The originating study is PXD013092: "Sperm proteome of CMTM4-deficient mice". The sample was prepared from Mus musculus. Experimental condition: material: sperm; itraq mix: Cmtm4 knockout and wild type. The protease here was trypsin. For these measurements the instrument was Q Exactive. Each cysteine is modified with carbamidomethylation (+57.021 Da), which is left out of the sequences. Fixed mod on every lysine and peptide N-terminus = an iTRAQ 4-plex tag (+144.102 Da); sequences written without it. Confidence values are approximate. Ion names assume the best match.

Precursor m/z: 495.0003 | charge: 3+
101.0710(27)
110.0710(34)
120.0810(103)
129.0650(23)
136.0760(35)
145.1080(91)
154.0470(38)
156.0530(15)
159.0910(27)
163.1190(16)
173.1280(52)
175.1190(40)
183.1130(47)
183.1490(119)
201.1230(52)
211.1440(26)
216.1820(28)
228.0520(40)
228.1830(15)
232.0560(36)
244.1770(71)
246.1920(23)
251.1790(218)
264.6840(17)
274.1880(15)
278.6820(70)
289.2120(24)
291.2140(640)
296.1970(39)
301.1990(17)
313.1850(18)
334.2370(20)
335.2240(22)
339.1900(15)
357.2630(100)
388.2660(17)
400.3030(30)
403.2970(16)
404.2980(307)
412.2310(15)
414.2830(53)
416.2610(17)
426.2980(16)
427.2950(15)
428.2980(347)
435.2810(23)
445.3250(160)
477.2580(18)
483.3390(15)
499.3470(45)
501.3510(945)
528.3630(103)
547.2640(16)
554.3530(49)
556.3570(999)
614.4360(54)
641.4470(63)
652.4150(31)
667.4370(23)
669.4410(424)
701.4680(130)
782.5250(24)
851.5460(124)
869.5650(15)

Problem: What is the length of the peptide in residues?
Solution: Residues: 11.

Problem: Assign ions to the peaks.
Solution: y1 at 291.2140; y2 at 404.2980; y3 at 501.3510; y3++ at 251.1790; y4 at 614.4360; y5 at 701.4680; b1 at 244.1770; b2 at 357.2630; b3 at 428.2980; b4 at 556.3570; b5 at 669.4410; b6 at 782.5250; b7 at 869.5650; y1-NH3 at 274.1880; y3-H2O at 483.3390; b5-NH3 at 652.4150; b7-H2O at 851.5460; a1 at 216.1820; a3 at 400.3030; a4 at 528.3630; a5 at 641.4470; internal-IS-CO at 173.1280; internal-IS-H2O at 183.1130; internal-LP-CO at 183.1490; internal-IS at 201.1230; internal-LP at 211.1440; internal-LAQ at 313.1850; imm. Q at 101.0710; cleaved tag at 145.1080

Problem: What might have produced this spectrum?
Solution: VLAQLISLPIK
Match confidence: 99%